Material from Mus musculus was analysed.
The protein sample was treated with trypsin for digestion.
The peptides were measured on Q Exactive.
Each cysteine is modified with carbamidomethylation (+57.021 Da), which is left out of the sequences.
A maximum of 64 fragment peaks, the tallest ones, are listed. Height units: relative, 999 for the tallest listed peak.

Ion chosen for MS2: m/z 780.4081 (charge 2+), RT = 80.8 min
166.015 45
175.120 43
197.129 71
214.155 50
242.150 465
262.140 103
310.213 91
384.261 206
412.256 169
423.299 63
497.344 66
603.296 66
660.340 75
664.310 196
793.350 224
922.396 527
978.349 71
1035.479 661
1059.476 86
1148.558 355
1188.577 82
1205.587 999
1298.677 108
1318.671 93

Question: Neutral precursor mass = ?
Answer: M = (m/z − 1.00728) × 2 = 1558.802 Da.

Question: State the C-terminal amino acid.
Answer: The residue is lysine (K).

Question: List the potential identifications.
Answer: AGLLGLLEEMRDDK [near certain, 99%]

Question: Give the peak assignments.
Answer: y2 +DK (262.140) | y5 +MRD (664.310) | y6 +E (793.350) | y7 +E (922.396) | y8 +L (1035.479) | y9 +L (1148.558) | y10 +G (1205.587) | y10++ (603.296) | y11 +L (1318.671) | b3 +AGL (242.150) | b5 +LG (412.256) | b12 (1298.677) | a3 (214.155) | a5 (384.261)

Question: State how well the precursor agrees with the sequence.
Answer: Since the calculated m/z is 780.4085, the error works out to -0.5 ppm.